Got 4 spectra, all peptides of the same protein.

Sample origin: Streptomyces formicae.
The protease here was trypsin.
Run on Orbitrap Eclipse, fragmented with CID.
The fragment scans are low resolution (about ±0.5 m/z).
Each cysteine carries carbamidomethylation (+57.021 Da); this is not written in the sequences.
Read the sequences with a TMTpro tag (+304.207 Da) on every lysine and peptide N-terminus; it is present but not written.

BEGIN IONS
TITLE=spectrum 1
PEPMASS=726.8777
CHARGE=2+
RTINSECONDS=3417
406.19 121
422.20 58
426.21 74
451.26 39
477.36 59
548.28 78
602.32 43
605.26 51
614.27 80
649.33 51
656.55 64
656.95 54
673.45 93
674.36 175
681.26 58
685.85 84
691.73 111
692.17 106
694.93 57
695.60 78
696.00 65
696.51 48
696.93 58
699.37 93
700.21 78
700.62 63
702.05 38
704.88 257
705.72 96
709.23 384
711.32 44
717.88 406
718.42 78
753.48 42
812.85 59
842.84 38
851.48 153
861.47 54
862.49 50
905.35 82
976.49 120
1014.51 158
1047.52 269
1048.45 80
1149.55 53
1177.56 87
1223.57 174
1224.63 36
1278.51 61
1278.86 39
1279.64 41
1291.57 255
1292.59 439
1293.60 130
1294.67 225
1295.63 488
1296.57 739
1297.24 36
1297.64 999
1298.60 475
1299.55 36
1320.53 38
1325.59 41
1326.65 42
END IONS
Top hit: TAATMAYYTR (near certain)
Peak annotations:
mz,ion
602.32,y4
673.45,y5
905.35,y7
976.49,y8
1047.52,y9
406.19,b1
477.36,b2
548.28,b3
649.33,b4
851.48,b6
1014.51,b7
1177.56,b8
1278.51,b9
422.20,y3-NH3
717.88,p-H2O 2+
1048.45,y9 M+1

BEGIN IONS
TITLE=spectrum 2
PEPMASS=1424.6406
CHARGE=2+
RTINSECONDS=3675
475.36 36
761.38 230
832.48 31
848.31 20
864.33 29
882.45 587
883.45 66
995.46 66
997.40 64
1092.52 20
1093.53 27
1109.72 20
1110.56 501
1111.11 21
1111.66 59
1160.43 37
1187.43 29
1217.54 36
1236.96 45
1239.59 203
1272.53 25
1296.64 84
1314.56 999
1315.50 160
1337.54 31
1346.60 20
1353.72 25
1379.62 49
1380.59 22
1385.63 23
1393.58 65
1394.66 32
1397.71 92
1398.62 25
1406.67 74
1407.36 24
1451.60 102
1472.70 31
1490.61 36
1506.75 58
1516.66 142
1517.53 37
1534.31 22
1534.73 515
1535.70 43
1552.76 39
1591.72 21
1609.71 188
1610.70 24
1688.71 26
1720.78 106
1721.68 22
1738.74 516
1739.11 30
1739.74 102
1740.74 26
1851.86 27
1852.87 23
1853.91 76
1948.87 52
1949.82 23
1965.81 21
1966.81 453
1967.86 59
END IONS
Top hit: AVGNDAYDEGTHPGYDWGTYAER (near certain)
Peak annotations:
mz,ion
882.45,y7
997.40,y8
1160.43,y9
1217.54,y10
1314.56,y11
1451.60,y12
1552.76,y13
1609.71,y14
1738.74,y15
1853.91,y16
1187.43,y21 2+
475.36,b2
761.38,b5
832.48,b6
995.46,b7
1110.56,b8
1239.59,b9
1296.64,b10
1397.71,b11
1534.73,b12
1688.71,b14
1851.86,b15
1966.81,b16
864.33,y7-H2O
1591.72,y14-H2O
1720.78,y15-H2O
1092.52,b8-H2O
1093.53,b8-NH3
1379.62,b11-H2O
1516.66,b12-H2O
1948.87,b16-H2O
1506.75,a12
883.45,y7 M+1
1315.50,y11 M+1
1398.62,b11 M+1
1517.53,b12-H2O M+1
1610.70,y14 M+1
1852.87,b15 M+1
1967.86,b16 M+1

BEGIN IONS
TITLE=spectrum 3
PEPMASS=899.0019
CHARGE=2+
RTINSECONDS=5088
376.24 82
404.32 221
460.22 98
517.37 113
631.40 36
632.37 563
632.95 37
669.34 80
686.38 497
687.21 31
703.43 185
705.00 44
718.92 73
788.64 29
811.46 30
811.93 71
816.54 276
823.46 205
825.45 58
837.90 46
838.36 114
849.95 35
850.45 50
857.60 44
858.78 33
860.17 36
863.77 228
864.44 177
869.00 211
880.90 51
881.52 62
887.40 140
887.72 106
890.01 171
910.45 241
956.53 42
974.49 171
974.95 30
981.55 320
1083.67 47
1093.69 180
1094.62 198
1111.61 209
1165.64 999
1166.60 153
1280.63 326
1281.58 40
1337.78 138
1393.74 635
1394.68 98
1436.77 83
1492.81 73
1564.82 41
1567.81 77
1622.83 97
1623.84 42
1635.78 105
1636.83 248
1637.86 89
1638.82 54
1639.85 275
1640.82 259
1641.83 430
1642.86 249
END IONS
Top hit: VLDALASHPEVWR (near certain)
Peak annotations:
mz,ion
460.22,y3
686.38,y5
823.46,y6
910.45,y7
981.55,y8
1094.62,y9
1165.64,y10
1280.63,y11
1393.74,y12
404.32,b1
517.37,b2
632.37,b3
703.43,b4
816.54,b5
974.49,b7
1111.61,b8
1337.78,b10
1436.77,b11
718.92,b11 2+
1622.83,b12
811.93,b12 2+
956.53,b7-H2O
1093.69,b8-H2O
376.24,a1
788.64,a5
1083.67,a8
669.34,y5-NH3 or b10 2+
890.01,p-H2O 2+
687.21,y5 M+1
1166.60,y10 M+1
1281.58,y11 M+1
1394.68,y12 M+1
1623.84,b12 M+1

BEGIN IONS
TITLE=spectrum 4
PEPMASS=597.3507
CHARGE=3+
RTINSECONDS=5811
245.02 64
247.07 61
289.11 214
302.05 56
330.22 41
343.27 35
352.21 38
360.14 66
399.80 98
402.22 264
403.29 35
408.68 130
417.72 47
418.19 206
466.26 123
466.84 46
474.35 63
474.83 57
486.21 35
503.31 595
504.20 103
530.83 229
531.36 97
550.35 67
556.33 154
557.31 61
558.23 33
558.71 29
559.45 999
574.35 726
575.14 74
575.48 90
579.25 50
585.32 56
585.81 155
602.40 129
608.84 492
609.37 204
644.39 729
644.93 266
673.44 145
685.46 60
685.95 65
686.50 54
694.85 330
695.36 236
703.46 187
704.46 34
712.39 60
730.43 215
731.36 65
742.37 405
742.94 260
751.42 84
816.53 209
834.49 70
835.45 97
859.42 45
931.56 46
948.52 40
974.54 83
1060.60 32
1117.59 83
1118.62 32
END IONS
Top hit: LLATLDEGVATLNR (near certain)
Peak annotations:
mz,ion
289.11,y2
402.22,y3
503.31,y4
574.35,y5
673.44,y6
730.43,y7
859.42,y8
974.54,y9
418.19,b1
531.36,b2
602.40,b3
703.46,b4
816.53,b5
931.56,b6
466.26,b6 2+
1060.60,b7
530.83,b7 2+
1117.59,b8
559.45,b8 2+
608.84,b9 2+
644.39,b10 2+
694.85,b11 2+
751.42,b12 2+
486.21,y4-NH3
556.33,y5-H2O
712.39,y7-H2O
585.81,y11-H2O 2+
685.46,b4-H2O
550.35,b8-H2O 2+
685.95,b11-H2O 2+
742.37,b12-H2O 2+
403.29,y3 M+1
504.20,y4 M+1
704.46,b4 M+1
731.36,y7 M+1
1118.62,b8 M+1

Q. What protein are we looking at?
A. phospholipase C (KY5_5660, A0A291QGJ5).

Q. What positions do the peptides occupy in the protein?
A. TAATMAYYTR (148-157), AVGNDAYDEGTHPGYDWGTYAER (205-227), LLATLDEGVATLNR (290-303), VLDALASHPEVWR (365-377).

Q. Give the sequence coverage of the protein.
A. Coverage 8% (60/712 residues).